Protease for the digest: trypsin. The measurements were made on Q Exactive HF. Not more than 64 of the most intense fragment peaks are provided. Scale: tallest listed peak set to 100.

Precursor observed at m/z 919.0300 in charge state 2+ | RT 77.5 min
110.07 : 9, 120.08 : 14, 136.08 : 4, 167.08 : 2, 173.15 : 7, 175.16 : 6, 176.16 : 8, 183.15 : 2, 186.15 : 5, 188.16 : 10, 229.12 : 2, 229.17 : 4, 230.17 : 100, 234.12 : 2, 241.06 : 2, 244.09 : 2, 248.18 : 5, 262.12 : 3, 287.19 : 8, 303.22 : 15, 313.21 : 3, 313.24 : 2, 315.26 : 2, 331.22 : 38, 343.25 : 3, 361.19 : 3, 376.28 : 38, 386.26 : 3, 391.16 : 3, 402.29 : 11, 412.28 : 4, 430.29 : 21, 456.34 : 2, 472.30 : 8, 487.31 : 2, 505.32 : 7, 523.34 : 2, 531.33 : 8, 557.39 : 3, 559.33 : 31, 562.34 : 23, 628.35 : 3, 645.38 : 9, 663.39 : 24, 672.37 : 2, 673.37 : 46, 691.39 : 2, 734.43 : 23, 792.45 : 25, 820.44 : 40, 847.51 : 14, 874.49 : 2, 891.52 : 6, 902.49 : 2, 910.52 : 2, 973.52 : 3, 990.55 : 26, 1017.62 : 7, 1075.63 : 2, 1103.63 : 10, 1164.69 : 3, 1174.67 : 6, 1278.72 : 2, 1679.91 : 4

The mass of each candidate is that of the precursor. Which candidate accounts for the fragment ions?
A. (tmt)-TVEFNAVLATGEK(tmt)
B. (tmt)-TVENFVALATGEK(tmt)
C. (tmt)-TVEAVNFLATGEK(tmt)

Candidate B. Matched b and y ion counts: 15 for A, 17 for B and 13 for C.

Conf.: confident
Peak identities: y1 +K(tmt) at 376.28; y2 +E at 505.32; y3 +G at 562.34; y4 +T at 663.39; y5 +A at 734.43; y6 +L at 847.51; y8 +VA at 1017.62; y9 +F at 1164.69; y10 +N at 1278.72; b1 +(tmt)-T at 331.22; b2 +V at 430.29; b3 +E at 559.33; b4 +N at 673.37; b5 +F at 820.44; b7 +VA at 990.55; b8 +L at 1103.63; b9 +A at 1174.67; y2-H2O at 487.31; y4-H2O at 645.38; b2-H2O at 412.28; b6-NH3 at 902.49; b7-NH3 at 973.52; a1 at 303.22; a2 at 402.29; a3 at 531.33; a5 at 792.45; a8 at 1075.63; p-NH3^2 at 910.52; int(VE) at 229.12; int(NF-CO) at 234.12; int(EN) at 244.09; int(NF) at 262.12; int(NFV) at 361.19; int(ENF) at 391.16; imm(F) at 120.08; tag ion at 230.17